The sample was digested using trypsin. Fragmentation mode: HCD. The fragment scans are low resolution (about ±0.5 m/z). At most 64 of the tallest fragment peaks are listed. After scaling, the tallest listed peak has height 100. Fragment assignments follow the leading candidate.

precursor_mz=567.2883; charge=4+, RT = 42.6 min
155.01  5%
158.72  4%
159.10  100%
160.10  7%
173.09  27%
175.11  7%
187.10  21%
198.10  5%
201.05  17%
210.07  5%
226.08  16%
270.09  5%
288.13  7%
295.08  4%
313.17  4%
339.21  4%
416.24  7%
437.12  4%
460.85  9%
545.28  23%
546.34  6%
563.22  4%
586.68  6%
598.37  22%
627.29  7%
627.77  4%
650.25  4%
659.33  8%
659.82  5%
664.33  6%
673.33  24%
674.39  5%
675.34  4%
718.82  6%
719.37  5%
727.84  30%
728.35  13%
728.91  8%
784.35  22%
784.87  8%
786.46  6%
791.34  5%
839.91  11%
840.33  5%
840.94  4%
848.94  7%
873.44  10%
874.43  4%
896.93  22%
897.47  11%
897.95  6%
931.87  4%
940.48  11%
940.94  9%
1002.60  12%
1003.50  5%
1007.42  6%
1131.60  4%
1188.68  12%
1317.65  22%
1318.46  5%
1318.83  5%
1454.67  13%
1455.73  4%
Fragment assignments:
175.11 y1
288.13 y2
416.24 y3
545.28 y4
673.33 y5
786.46 y6
873.44 y7
1002.60 y8
1188.68 y9
1317.65 y10
659.33 y10(2+)
1454.67 y11
727.84 y11(2+)
784.35 y12(2+)
848.94 y13(2+)
896.93 y14(2+)
598.37 y14(3+)
940.48 y15(2+)
187.10 b2
270.09 y2-H2O
718.82 y11-H2O(2+)
159.10 a2
839.91 y13-NH3(2+) or y13-H2O(2+)
546.34 y4 iso1
674.39 y5 iso1
874.43 y7 iso1
1003.50 y8 iso1
1318.46 y10 iso1
1455.73 y11 iso1
Putative peptide: SVAESPQLHEE[+57.0215]ESLKEQLR - 35%; or SVAESPQLHE[+57.0215]EESLKEQLR - 20%; or SVAESPQLHEEE[+57.0215]SLKEQLR - 10%
Positional isomers that this scan does not fully resolve.
Observed mass: 2265.124 Da